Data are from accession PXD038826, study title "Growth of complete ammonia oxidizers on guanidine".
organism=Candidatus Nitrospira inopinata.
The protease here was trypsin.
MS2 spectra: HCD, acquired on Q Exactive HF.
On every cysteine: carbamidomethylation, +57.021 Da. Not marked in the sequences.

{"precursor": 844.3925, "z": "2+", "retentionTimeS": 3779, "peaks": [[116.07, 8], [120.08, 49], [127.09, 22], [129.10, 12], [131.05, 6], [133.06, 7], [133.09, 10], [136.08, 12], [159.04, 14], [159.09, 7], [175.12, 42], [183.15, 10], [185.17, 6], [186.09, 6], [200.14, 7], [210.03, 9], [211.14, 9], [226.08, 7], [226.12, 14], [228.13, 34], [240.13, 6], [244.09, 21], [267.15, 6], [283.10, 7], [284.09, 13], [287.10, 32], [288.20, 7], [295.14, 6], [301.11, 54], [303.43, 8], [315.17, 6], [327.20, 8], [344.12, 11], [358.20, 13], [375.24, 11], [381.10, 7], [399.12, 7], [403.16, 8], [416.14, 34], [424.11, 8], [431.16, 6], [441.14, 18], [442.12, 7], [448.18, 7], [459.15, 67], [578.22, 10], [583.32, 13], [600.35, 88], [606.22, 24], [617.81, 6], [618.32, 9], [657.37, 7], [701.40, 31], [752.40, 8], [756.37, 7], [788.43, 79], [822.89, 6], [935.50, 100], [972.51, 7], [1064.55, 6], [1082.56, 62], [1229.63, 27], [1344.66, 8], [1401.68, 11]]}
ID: [Carbamyl]-DQGDFFFSTPQSLR (confidence 90%)
Modified residues: carbamylation on the N-terminus; Error: +3.9 ppm; Matched intensity: 70%; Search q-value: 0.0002; Organism: Candidatus Nitrospira; Observed mass: 1686.770 Da; Order not shown by the fragments: P10-Q11
Assigned peaks: imm F at 120.08, a1 at 131.05, b1 at 159.04, y1 at 175.12, int QG at 186.09, int PQ at 226.12, int FF-CO at 267.15, b2 at 287.10, y2 at 288.20, int FF at 295.14, int QGD at 301.11, b3 at 344.12, y3 at 375.24, a4 at 431.16, b4-H2O at 441.14, b4-NH3 at 442.12, int QGDF at 448.18, b4 at 459.15, a5 at 578.22, y5-NH3 at 583.32, y5 at 600.35, b5 at 606.22, y6 at 701.40, y13-H2O++ at 756.37, y7 at 788.43, y8 at 935.50, y9-H2O at 1064.55, y9 at 1082.56, y10 at 1229.63, y11 at 1344.66, y12 at 1401.68